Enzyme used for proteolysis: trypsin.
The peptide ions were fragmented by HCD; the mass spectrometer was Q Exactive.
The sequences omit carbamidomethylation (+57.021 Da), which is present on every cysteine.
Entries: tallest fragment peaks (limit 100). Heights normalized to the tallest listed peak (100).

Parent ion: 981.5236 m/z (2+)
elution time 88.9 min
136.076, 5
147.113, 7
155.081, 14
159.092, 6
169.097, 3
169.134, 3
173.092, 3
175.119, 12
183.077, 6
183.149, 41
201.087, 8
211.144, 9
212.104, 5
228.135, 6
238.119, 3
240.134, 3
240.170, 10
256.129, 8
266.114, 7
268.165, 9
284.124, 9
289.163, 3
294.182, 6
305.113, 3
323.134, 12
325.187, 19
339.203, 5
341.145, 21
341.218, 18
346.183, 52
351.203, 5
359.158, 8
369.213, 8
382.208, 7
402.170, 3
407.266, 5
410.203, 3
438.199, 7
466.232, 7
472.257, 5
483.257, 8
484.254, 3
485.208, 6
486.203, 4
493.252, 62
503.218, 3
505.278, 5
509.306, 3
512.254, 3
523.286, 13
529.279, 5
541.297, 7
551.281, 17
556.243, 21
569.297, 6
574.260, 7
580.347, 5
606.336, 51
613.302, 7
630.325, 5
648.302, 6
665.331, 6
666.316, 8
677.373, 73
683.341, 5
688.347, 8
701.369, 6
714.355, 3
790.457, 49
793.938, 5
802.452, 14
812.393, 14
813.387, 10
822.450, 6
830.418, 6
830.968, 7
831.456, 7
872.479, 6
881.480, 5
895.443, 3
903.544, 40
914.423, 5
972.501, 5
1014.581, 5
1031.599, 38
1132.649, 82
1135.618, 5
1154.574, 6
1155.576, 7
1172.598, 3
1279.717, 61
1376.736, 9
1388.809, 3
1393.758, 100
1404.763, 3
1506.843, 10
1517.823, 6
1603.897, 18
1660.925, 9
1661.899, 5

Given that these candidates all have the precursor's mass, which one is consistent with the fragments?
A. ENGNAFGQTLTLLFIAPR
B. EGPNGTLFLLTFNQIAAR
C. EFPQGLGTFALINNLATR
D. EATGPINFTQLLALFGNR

Option D, EATGPINFTQLLALFGNR.

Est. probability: 99%
Labelled peaks: {"155.08": "internal-GP", "173.09": "a_2", "175.12": "y_1", "183.08": "b_2-H2O", "183.15": "internal-PI-CO", "201.09": "b_2", "211.14": "internal-PI", "228.14": "internal-IN", "238.12": "internal-TGP-H2O", "256.13": "internal-TGP", "268.17": "internal-GPI", "284.12": "b_3-H2O", "289.16": "y_2", "325.19": "internal-PIN", "341.15": "b_4-H2O", "346.18": "y_3", "359.16": "b_4", "369.21": "internal-TGPI", "382.21": "internal-GPIN", "438.20": "b_5-H2O", "472.26": "internal-PINF", "493.25": "y_4", "541.30": "a_6", "551.28": "b_6-H2O", "569.30": "b_6", "606.34": "y_5", "665.33": "b_7-H2O", "666.32": "b_7-NH3", "677.37": "y_6", "683.34": "b_7", "790.46": "y_7", "793.94": "y_14-NH3(2+)", "802.45": "y_14(2+)", "812.39": "b_8-H2O", "813.39": "b_8-NH3", "822.45": "y_15-NH3(2+)", "830.97": "y_15(2+)", "872.48": "y_16-H2O(2+)", "881.48": "y_16(2+)", "903.54": "y_8", "914.42": "b_9-NH3", "1014.58": "y_9-NH3", "1031.60": "y_9", "1132.65": "y_10", "1154.57": "b_11-H2O", "1155.58": "b_11-NH3", "1172.60": "b_11", "1279.72": "y_11", "1376.74": "y_12-NH3", "1393.76": "y_12", "1506.84": "y_13", "1603.90": "y_14", "1660.93": "y_15"}